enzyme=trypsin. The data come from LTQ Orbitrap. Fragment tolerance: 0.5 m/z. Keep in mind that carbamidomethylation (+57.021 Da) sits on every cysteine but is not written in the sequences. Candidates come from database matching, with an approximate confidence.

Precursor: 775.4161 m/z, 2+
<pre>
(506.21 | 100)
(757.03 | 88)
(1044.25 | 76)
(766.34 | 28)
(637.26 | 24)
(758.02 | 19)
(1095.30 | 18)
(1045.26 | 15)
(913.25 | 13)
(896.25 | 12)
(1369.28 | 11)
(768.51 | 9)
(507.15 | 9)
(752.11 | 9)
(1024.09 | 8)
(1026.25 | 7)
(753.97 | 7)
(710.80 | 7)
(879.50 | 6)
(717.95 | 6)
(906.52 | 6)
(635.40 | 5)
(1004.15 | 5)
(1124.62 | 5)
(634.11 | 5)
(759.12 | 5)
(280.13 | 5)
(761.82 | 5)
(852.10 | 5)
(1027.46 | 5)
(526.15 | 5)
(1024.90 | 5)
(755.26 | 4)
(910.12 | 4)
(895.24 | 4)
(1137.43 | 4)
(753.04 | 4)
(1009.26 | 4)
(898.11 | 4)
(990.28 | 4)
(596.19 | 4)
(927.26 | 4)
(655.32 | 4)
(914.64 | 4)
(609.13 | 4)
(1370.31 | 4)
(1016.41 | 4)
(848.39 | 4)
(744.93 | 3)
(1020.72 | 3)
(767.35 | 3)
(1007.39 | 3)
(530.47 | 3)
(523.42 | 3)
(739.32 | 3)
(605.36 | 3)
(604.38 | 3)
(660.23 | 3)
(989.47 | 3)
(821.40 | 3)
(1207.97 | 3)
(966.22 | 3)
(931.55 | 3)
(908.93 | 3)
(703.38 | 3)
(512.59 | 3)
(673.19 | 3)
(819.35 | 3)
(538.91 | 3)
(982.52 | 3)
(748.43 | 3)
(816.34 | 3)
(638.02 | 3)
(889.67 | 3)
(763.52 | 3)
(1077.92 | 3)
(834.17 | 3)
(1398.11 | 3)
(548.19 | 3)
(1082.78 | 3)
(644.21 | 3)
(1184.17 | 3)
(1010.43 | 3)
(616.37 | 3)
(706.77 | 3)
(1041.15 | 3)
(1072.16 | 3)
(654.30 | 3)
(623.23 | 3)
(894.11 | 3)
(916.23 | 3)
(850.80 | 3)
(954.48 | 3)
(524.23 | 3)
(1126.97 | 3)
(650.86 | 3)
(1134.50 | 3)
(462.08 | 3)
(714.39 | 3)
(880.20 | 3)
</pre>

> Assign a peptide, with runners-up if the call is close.
LDLIAQQMMPEVR[Label:13C(6)] (very high)

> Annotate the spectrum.
280.13 [y2], 506.21 [y4], 637.26 [y5], 768.51 [y6], 896.25 [y7], 1095.30 [y9], 526.15 [b5], 654.30 [b6], 913.25 [b8], 1044.25 [b9], 1369.28 [b12], 895.24 [b8-18], 1026.25 [b9-18], 766.34 [precursor-18^2], 507.15 [y4 M+1], 1045.26 [b9 M+1], 1370.31 [b12 M+1]

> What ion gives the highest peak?
m/z 506.21 corresponds to y4, i.e. the last 4 residues (PEVR), charge 1+.

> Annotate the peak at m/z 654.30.
What appears at m/z 654.30 is b6, namely the first 6 residues (LDLIAQ), charge 1+.